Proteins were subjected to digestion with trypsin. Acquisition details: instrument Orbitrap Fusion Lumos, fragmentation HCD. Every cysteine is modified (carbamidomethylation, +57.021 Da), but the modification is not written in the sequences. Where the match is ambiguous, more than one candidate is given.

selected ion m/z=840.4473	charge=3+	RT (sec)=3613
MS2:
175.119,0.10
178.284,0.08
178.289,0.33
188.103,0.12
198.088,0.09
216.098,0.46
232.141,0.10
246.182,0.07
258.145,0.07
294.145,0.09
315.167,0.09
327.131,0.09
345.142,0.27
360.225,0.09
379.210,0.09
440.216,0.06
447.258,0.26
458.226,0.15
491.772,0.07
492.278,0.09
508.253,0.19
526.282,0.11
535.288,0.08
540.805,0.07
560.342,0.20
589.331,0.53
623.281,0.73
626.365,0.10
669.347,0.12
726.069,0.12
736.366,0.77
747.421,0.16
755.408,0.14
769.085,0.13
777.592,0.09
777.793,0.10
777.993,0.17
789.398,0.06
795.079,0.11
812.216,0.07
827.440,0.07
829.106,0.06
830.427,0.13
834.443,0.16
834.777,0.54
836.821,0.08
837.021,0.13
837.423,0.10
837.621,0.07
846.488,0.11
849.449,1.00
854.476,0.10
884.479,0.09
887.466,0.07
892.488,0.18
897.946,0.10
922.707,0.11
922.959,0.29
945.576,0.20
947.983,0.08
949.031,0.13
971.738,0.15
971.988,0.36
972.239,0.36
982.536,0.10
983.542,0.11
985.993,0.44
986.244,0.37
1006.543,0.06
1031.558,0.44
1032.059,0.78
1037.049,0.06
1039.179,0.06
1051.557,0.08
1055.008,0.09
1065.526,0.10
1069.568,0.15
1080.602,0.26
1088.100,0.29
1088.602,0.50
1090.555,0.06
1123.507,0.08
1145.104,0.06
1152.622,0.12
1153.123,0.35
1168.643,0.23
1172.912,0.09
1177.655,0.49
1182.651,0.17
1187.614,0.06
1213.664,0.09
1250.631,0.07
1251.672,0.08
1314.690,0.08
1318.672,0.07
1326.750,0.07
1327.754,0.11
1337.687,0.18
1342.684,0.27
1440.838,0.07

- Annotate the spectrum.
  175.119 = y1 +R | 747.421 = y6 | 846.488 = y7 +V | 983.542 = y8 +H | 492.278 = y8^2+ | 1080.602 = y9 +P | 540.805 = y9^2+ | 1177.655 = y10 +P | 589.331 = y10^2+ | 1337.687 = y11 +C | 669.347 = y11^2+ | 626.365 = b5 | 755.408 = b6 +E | 854.476 = b7 +V | 982.536 = b8 +Q | 491.772 = b8^2+ | 1069.568 = b9 +S | 535.288 = b9^2+ | 1182.651 = b10 +I | 1342.684 = b11 +C | 837.423 = b14^2+ +PPH | 1051.557 = b9-H2O | 526.282 = b9-H2O^2+ | 1314.690 = a11 | 834.443 = precursor-H2O^3+ | 834.777 = precursor-NH3^3+ | 315.167 = int VQS

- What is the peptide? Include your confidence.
  1) RQLLDEVQSICPPHVTIMQVR | 0.99

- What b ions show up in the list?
  b5, b6, b7, b8, b9, b10, b11 and b14.

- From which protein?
  UTP--glucose-1-phosphate uridylyltransferase (galU, P0AEP5), residues 88 to 108.

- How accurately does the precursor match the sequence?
  The calculated value is m/z 840.4456, and the resulting error is +2.1 ppm.

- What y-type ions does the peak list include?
  y1, y6, y7, y8, y9, y10 and y11.